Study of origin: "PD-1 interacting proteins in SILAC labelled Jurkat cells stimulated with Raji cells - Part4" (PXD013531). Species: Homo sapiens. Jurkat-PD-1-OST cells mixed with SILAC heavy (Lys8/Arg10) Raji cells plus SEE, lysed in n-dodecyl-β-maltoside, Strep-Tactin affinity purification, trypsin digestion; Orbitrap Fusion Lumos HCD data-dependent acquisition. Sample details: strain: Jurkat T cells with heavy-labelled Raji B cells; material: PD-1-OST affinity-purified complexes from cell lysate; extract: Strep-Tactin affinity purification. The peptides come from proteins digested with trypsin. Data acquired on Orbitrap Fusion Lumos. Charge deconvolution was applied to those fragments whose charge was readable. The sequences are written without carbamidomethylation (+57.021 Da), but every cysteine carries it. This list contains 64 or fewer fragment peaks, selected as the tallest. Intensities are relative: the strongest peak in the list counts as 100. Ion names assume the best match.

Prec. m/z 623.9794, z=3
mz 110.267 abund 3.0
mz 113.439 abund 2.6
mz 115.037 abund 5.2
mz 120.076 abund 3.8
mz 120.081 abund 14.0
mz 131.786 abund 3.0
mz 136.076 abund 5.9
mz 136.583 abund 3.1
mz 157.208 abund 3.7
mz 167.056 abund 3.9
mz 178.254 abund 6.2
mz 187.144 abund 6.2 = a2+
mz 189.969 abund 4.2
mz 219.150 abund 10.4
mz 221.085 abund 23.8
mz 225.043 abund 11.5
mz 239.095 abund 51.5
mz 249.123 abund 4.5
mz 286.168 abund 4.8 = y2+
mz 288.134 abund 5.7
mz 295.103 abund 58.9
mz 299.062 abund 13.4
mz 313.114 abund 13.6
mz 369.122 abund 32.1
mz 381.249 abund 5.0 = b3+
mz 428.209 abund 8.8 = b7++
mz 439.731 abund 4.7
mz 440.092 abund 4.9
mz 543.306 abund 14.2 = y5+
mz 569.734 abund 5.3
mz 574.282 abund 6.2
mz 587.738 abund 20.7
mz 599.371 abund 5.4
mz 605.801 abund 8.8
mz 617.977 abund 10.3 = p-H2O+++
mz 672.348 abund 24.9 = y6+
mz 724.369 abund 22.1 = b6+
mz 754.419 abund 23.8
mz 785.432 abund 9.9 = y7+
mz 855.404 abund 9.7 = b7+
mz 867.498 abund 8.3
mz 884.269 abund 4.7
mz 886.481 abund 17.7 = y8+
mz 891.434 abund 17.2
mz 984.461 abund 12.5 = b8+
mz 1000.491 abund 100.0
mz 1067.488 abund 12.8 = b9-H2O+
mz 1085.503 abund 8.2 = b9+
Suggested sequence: TIR[+10.0083]PMDMETIEASVMK[+8.0142] (prob. 0.99)
PTMs: a heavy SILAC label on R3 and a heavy SILAC label on K16; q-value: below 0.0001; From protein: Pyruvate dehydrogenase E1 component subunit beta, mitochondrial (PDHB, P11177); Position in protein: 270-285; Taxon: Homo sapiens; Order not fixed by the main ion series: T1-R3, P4-D6, A12-V14, M15-K16